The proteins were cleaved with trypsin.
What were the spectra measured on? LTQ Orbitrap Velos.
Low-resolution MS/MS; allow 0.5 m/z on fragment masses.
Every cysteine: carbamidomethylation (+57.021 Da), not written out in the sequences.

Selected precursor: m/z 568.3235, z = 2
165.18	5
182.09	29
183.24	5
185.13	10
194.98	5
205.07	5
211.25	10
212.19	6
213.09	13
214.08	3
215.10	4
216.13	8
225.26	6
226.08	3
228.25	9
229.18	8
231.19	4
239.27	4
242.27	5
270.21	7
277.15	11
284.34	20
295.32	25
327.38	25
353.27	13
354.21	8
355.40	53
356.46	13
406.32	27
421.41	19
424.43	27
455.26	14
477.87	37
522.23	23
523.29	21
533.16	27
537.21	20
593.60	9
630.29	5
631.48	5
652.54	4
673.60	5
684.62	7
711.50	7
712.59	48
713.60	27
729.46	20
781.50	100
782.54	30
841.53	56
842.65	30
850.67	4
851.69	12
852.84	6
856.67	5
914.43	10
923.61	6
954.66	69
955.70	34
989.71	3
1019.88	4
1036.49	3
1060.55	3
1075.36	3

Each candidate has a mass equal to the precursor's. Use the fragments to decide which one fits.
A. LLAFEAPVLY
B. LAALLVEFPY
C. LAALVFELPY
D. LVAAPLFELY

Candidate D. Compare the matched b and y ions: 4 for A, 3 for B, 3 for C and 13 for D.

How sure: 0.98
Peak identities: 781.50 is y6; 954.66 is b9; 841.53 is b8; 355.40 is b4; 712.59 is b7; 955.70 is b9 M+1; 842.65 is b8 M+1; 782.54 is y6 M+1; 182.09 is y1; 406.32 is y3-H2O; 424.43 is y3 or a5; 713.60 is b7 M+1; 327.38 is a4; 295.32 is y2; 284.34 is b3; 356.46 is b4 M+1; 185.13 is a2; 923.61 is y8; 165.18 is y1-NH3